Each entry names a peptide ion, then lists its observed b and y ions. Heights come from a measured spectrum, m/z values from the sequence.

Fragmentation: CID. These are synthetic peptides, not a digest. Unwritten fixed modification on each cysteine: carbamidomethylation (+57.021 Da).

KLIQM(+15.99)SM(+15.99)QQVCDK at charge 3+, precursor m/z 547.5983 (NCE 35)
178.139   3 (b3 2+), 211.589   27 (y3 2+), 242.168   604 (b4 2+), 242.186   604 (b2), 261.123   80 (y4 2+), 262.140   1129 (y2), 325.152   438 (y5 2+), 355.270   3667 (b3), 359.202   677 (b6 2+), 422.170   5805 (y3)
462.699   859 (y7 2+), 483.329   2228 (b4), 496.749   4626 (b8 2+), 506.215   2707 (y8 2+), 521.239   9999 (y4), 560.778   5122 (b9 2+), 579.733   2458 (y9 2+), 610.312   3618 (b10 2+), 630.364   1688 (b5), 643.762   3859 (y10 2+)
649.297   4912 (y5), 690.328   2479 (b11 2+), 700.304   2549 (y11 2+), 717.396   1477 (b6), 747.841   3537 (b12 2+), 756.846   1117 (y12 2+), 777.356   7680 (y6), 864.432   2278 (b7), 924.391   346 (y7), 992.490   617 (b8)
1011.423   297 (y8), 1120.549   122 (b9), 1158.459   33 (y9), 1219.617   53 (b10), 1286.517   2 (y10)

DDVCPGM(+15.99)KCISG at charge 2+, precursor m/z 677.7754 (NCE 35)
231.061   84 (b2), 276.155   285 (y3), 330.130   1104 (b3), 356.162   30 (y6 2+), 433.199   179 (y8 2+), 436.186   251 (y4), 460.186   200 (b8 2+), 490.160   2416 (b4), 513.214   3464 (y9 2+), 540.201   2276 (b9 2+)
562.748   579 (y10 2+), 564.281   1193 (y5), 587.213   405 (b5), 596.743   9999 (b10 2+), 620.262   512 (y11 2+), 640.259   8671 (b11 2+), 644.234   289 (b6), 711.316   201 (y6), 768.338   193 (y7), 791.270   1177 (b7)
865.391   6684 (y8), 919.365   213 (b8), 1025.421   1027 (y9), 1079.396   1032 (b9), 1124.490   9 (y10), 1192.479   1815 (b10)

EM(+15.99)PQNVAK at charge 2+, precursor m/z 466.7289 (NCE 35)
147.113   2206 (y1), 216.134   729 (y4 2+), 218.150   1726 (y2), 277.085   2246 (b2), 317.218   341 (y3), 328.690   7577 (y6 2+), 374.138   563 (b3), 402.208   2207 (y7 2+), 431.261   6757 (y4), 502.197   825 (b4)
559.320   419 (y5), 616.240   616 (b5), 656.373   9999 (y6), 715.308   1604 (b6), 786.345   1520 (b7)

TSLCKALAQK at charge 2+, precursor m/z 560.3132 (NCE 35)
189.087   584 (b2), 275.171   837 (y2), 302.171   267 (b3), 331.171   139 (b6 2+), 346.208   2734 (y3), 387.713   88 (b7 2+), 409.731   1911 (y7 2+), 423.231   185 (b8 2+), 459.293   2063 (y4), 462.202   1025 (b4)
466.273   9999 (y8 2+), 487.260   340 (b9 2+), 509.789   4121 (y9 2+), 530.330   4912 (y5), 590.297   646 (b5), 658.425   3759 (y6), 661.334   1496 (b6), 774.418   2885 (b7), 818.455   5771 (y7), 845.455   2336 (b8)
931.539   2125 (y8), 973.514   2780 (b9), 1018.571   99 (y9)

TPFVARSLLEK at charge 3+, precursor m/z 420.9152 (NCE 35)
147.113   192 (y1), 195.123   6 (y3 2+), 199.108   676 (b2), 276.155   48 (y2), 336.695   117 (b6 2+), 346.176   219 (b3), 373.232   77 (y6 2+), 380.211   27 (b7 2+), 389.239   86 (y3), 408.751   1562 (y7 2+)
436.753   80 (b8 2+), 445.245   140 (b4), 458.285   1468 (y8 2+), 493.295   263 (b9 2+), 502.324   27 (y4), 516.282   193 (b5), 531.819   9999 (y9 2+), 557.816   709 (b10 2+), 580.345   2613 (y10 2+), 589.356   67 (y5)
672.383   21 (b6), 745.457   10 (y6), 759.415   12 (b7), 816.494   19 (y7), 872.499   42 (b8), 915.562   5 (y8), 985.583   19 (b9)

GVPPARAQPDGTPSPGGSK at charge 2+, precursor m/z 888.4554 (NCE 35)
348.188   106 (y4), 351.203   23 (b4), 394.201   9 (y9 2+), 422.240   123 (b5), 445.241   1343 (y5), 495.262   61 (b10 2+), 500.241   37 (y11 2+), 532.273   81 (y6), 564.270   59 (y12 2+), 574.296   41 (b12 2+)
578.341   87 (b6), 599.789   112 (y13 2+), 629.325   1248 (y7), 666.339   160 (b14 2+), 677.839   201 (y14 2+), 713.358   195 (y15 2+), 730.373   99 (y8), 743.376   163 (b16 2+), 761.884   229 (y16 2+), 777.437   1407 (b8)
787.394   3308 (y9), 810.410   9999 (y17 2+), 874.489   81 (b9), 902.421   40 (y10), 989.516   3449 (b10), 999.474   1156 (y11), 1046.538   153 (b11), 1147.585   1229 (b12), 1198.570   142 (y13), 1244.638   15 (b13)
1331.670   790 (b14), 1354.671   44 (y14), 1425.708   27 (y15), 1485.745   70 (b16), 1522.761   295 (y16), 1542.766   76 (b17), 1619.814   92 (y17), 1629.798   10 (b18)

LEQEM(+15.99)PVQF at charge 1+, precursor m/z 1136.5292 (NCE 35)
371.193   162 (b3), 393.213   66 (y3), 490.266   6318 (y4), 500.235   432 (b4), 637.301   1820 (y5), 647.271   5053 (b5), 744.323   311 (b6), 766.344   347 (y6), 843.392   6630 (b7), 894.403   1362 (y7)
971.450   9999 (b8), 1023.445   68 (y8)

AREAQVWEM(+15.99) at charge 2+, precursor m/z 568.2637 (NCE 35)
166.053   586 (y1), 228.146   177 (b2), 295.096   2005 (y2), 328.180   58 (b6 2+), 357.188   152 (b3), 421.219   178 (b7 2+), 428.225   681 (b4), 481.175   8027 (y3), 485.741   829 (b8 2+), 532.745   29 (y8 2+)
556.284   2807 (b5), 580.244   1886 (y4), 655.352   9999 (b6), 708.302   466 (y5), 779.339   98 (y6), 841.432   6342 (b7), 908.382   293 (y7), 970.474   4272 (b8), 1064.483   1 (y8)

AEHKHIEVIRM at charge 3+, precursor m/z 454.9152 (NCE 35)
150.058   379 (y1), 169.577   53 (b3 2+), 201.087   1280 (b2), 210.125   35 (y3 2+), 302.154   348 (b5 2+), 306.159   1163 (y2), 324.181   200 (y5 2+), 338.146   1242 (b3), 358.696   2871 (b6 2+), 380.723   1945 (y6 2+)
419.243   1952 (y3), 423.217   4996 (b7 2+), 449.252   9999 (y7 2+), 466.241   941 (b4), 472.751   561 (b8 2+), 513.300   1394 (y8 2+), 518.312   4130 (y4), 529.293   311 (b9 2+), 581.829   7672 (y9 2+), 603.300   1349 (b5)
607.344   1909 (b10 2+), 646.351   490 (y10 2+), 647.354   4373 (y5), 716.384   485 (b6), 760.439   667 (y6), 845.426   36 (b7), 897.497   526 (y7)

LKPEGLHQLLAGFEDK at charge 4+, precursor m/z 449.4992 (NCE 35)
147.113   288 (y1), 170.123   32 (b3 2+), 196.095   9 (y3 2+), 242.186   241 (b2), 259.154   34 (b7 3+), 262.140   364 (y2), 263.155   132 (b5 2+), 269.629   718 (y4 2+), 298.140   1551 (y5 2+), 301.840   186 (b8 3+)
333.658   2126 (y6 2+), 339.534   552 (b9 3+), 377.229   2798 (b10 3+), 386.536   126 (y10 3+), 388.227   169 (b7 2+), 390.200   263 (y7 2+), 391.182   1294 (y3), 400.908   3376 (b11 3+), 419.915   1578 (b12 3+), 443.238   493 (y12 3+)
452.256   61 (b8 2+), 468.282   474 (b4), 486.253   86 (y13 3+), 508.798   9999 (b9 2+), 511.952   309 (b14 3+), 518.603   1000 (y14 3+), 525.303   83 (b5), 538.251   1395 (y4), 550.295   251 (b15 3+), 561.302   341 (y15 3+)
565.340   9999 (b10 2+), 579.301   67 (y10 2+), 595.272   4531 (y5), 600.859   4377 (b11 2+), 629.369   3059 (b12 2+), 638.387   266 (b6), 666.309   4277 (y6), 702.904   305 (b13 2+), 767.425   222 (b14 2+), 775.446   115 (b7)
779.393   83 (y7), 841.449   13 (y15 2+), 892.477   12 (y8), 1016.589   23 (b9), 1129.673   7 (b10)

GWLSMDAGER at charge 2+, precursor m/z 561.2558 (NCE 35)
175.119   396 (y1), 244.108   5302 (b2), 274.127   49 (y5 2+), 304.162   280 (y2), 357.192   3193 (b3), 361.183   1721 (y3), 383.163   220 (y7 2+), 432.220   1415 (y4), 439.705   1452 (y8 2+), 444.224   2308 (b4)
532.745   1604 (y9 2+), 547.247   4914 (y5), 575.265   1105 (b5), 678.288   2749 (y6), 690.292   837 (b6), 761.329   822 (b7), 765.320   9999 (y7), 818.350   308 (b8), 878.404   5610 (y8), 947.393   648 (b9)

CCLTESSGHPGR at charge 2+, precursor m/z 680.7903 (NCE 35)
232.140   431 (y2), 321.069   1980 (b2), 329.193   8490 (y3), 349.172   43 (y7 2+), 434.153   2668 (b3), 466.252   1700 (y4), 516.697   252 (b9 2+), 520.760   649 (y10 2+), 523.274   3337 (y5), 535.200   1507 (b4)
565.224   859 (b10 2+), 600.775   1669 (y11 2+), 610.306   2788 (y6), 664.243   1798 (b5), 697.338   6489 (y7), 751.275   343 (b6), 826.380   3379 (y8), 838.307   277 (b7), 895.328   353 (b8), 927.428   8158 (y9)
1032.387   9999 (b9), 1040.512   4008 (y10), 1129.440   470 (b10), 1186.462   700 (b11), 1200.543   111 (y11)

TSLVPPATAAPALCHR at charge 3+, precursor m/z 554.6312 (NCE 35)
175.119   28 (y1), 189.087   128 (b2), 293.150   139 (y4 2+), 302.171   558 (b3), 312.178   41 (y2), 328.668   11 (y5 2+), 377.195   39 (y6 2+), 401.239   1626 (b4), 412.713   27 (y7 2+), 448.232   41 (y8 2+)
472.209   66 (y3), 498.292   99 (b5), 534.274   2087 (y10 2+), 582.801   101 (y11 2+), 585.293   153 (y4), 595.345   89 (b6), 631.327   9999 (y12 2+), 666.382   22 (b7), 680.861   1726 (y13 2+), 737.403   2328 (y14 2+)
744.387   246 (b15 2+), 753.382   88 (y6), 767.430   61 (b8), 780.919   109 (y15 2+), 824.420   8 (y7), 838.467   17 (b9), 895.457   4 (y8), 909.504   25 (b10), 996.504   2 (y9), 1067.542   5 (y10)
1077.594   23 (b12)